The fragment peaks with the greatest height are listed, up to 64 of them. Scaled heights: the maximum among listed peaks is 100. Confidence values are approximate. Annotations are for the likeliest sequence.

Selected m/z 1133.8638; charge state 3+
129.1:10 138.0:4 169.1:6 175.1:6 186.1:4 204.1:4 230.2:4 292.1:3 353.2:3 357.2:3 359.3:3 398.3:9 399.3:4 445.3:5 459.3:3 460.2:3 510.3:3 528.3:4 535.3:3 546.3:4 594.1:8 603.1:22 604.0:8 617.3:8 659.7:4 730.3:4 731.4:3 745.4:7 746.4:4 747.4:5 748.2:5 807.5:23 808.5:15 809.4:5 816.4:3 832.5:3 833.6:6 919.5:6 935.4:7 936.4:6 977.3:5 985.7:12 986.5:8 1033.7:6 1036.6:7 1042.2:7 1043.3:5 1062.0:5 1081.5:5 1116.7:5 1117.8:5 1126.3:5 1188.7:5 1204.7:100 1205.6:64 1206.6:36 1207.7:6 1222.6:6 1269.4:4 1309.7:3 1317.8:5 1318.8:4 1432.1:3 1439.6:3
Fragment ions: 175.1 [y1]; 359.3 [y3]; 807.5 [y7]; 935.4 [y8]; 1036.6 [y9]; 1204.7 [y11]; 603.1 [y11^2+]; 1317.8 [y12]; 445.3 [b5]; 546.3 [b6]; 617.3 [b7]; 745.4 [b8]; 832.5 [b9]; 919.5 [b10]; 1222.6 [b13]; 1309.7 [b14]; 985.7 [b20^2+]; 1042.2 [b21^2+]; 1439.6 [b29^2+]; 528.3 [b6-18]; 746.4 [b8 isotope]; 808.5 [y7 isotope]; 1205.6 [y11 isotope]; 1318.8 [y12 isotope]
Best hit: KASGTTAQSSSSESEDGDEDLIPATQPSTYALR
Estimated probability: 99%
PTMs: none; Precursor mass error: +2.9 ppm; Bonds covered: 17 of 32; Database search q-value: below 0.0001; Stretches of unproven order: K1-T5, S11-E13, E15-D20, P23-A24, P27-T29, A31-L32

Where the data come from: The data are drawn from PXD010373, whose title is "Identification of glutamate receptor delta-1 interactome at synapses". The sample originates from Mus musculus. Experimental condition: strain: Swiss; material: brain synaptic membrane fraction; time: postnatal day 15; extract: immunoprecipitation, on-bead tryptic digest. Peptides were produced with trypsin as the protease. Instrument: Orbitrap Fusion Lumos, HCD. Low-resolution MS/MS; allow 0.5 m/z on fragment masses.